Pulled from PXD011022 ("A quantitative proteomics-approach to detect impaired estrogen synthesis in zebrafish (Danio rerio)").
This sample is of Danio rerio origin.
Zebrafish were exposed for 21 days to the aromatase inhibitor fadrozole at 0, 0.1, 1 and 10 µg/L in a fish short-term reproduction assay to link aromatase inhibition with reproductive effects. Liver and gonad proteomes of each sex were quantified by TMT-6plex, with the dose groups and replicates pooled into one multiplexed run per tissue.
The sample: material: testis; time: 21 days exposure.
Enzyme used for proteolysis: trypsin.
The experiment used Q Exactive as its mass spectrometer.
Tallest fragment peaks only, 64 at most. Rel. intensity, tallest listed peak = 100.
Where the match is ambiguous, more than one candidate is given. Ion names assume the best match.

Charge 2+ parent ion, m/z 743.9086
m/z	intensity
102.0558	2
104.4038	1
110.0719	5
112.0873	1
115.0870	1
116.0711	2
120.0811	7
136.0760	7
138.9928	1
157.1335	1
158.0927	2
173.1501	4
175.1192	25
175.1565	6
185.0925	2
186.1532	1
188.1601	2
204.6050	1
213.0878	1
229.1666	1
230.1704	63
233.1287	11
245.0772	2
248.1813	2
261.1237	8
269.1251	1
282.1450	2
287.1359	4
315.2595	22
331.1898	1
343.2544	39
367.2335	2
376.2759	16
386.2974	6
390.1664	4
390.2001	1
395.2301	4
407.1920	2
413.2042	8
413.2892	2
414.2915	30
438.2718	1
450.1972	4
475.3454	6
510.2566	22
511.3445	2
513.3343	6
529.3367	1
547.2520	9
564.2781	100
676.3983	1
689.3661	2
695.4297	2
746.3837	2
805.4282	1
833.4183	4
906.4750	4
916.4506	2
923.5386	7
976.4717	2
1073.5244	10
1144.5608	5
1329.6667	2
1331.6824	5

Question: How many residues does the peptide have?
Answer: 11 residues long.

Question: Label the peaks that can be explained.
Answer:
mz,ion
175.12,y1 +R
564.28,y4 +PYE
976.47,y8
1073.52,y9 +P
1144.56,y10 +A
343.25,b1 +[TMT6plex]-L
414.29,b2 +A
511.34,b3 +P
695.43,b5 +PS
923.54,b7 +LD
158.09,y1-17
287.14,y2-17
450.20,y3-17
547.25,y4-17
315.26,a1
386.30,a2
185.09,internal PS
213.09,internal DP
233.13,internal PY-28
261.12,internal PY
282.15,internal PPS
390.17,internal PYE
395.23,internal PPSL
413.20,internal PSLD
510.26,internal PPSLD
102.06,E immonium
112.09,R-17 immonium
136.08,Y immonium
230.17,intact tag

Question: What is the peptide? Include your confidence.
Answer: [TMT6plex]-LAPPSLDPYER (confidence 99%)
Probable second peptide in the scan: [TMT6plex]-IWC[Carbamidomethyl]GSTFGGQTEYHK[TMT6plex]/3 at m/z 743.71, with y1 376.28, y2 513.33, b2 529.34, y3 676.40, b3 689.37, b4 746.38, b5 833.42